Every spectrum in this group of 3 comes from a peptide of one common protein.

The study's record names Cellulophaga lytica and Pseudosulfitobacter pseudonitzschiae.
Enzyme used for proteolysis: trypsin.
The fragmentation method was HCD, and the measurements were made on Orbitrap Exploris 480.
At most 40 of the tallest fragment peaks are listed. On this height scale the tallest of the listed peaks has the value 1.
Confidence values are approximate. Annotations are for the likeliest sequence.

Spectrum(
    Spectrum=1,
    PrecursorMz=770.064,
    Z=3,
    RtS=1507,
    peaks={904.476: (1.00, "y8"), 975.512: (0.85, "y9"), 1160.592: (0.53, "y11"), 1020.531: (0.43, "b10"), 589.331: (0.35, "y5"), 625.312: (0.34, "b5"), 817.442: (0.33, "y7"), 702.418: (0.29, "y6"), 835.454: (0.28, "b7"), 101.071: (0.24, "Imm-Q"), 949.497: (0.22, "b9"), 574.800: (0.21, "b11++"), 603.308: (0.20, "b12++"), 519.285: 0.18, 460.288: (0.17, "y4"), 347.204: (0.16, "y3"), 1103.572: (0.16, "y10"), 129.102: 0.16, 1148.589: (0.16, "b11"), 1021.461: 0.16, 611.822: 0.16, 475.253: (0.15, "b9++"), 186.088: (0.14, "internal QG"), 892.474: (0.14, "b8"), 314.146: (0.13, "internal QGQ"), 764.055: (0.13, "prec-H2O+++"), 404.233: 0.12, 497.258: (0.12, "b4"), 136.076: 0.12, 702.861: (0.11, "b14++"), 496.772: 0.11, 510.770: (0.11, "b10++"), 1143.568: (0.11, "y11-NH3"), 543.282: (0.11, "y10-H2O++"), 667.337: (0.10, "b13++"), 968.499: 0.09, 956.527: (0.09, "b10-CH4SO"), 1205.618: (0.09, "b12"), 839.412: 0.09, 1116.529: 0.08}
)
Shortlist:
1. VM(+15.99)IHQPLGGAQGQASDIEITAR	0.99

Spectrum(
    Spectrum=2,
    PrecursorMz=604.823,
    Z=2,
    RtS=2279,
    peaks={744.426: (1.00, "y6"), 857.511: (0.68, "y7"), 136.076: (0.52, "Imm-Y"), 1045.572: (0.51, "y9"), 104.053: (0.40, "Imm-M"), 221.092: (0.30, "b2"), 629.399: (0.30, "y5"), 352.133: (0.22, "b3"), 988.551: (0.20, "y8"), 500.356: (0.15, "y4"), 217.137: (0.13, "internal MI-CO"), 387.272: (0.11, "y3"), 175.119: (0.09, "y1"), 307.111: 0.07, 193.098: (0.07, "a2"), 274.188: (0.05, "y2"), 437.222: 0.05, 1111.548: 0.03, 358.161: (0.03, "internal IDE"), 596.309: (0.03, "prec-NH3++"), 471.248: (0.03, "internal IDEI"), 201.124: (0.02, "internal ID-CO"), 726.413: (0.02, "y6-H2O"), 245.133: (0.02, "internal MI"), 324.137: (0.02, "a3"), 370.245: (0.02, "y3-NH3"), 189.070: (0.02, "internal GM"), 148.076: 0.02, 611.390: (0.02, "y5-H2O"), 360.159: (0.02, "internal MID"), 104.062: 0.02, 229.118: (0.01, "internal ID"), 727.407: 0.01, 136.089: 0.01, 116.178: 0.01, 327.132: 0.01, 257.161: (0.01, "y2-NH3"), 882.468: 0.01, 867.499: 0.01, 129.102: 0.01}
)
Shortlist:
1. YGMIDEILVR	0.99

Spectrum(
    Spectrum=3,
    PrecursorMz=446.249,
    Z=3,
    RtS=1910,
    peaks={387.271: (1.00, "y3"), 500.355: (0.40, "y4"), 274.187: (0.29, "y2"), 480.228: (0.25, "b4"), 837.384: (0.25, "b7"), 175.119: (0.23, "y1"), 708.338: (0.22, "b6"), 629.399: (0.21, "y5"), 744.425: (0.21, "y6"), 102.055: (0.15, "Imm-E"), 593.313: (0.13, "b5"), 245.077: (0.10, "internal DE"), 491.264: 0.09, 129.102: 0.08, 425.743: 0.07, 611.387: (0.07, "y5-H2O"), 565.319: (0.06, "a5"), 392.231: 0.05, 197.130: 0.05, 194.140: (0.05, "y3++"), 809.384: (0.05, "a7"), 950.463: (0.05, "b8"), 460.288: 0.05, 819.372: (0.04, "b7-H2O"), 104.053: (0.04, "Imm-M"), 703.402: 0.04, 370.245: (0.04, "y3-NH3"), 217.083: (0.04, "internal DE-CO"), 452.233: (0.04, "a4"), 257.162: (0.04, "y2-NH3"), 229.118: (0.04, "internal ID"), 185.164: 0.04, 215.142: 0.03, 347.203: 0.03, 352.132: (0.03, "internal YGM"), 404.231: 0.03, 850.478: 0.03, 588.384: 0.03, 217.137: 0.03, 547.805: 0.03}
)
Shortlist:
1. KYGMIDEILVR	0.99

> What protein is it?
ATP-dependent Clp protease proteolytic subunit (clpP, F0RD59, Cellulophaga lytica).

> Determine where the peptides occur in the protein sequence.
VMIHQPLGGAQGQASDIEITAR (151-172), KYGMIDEILVR (213-223), YGMIDEILVR (214-223).

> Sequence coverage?
15% of the protein: 33 of 226 residues.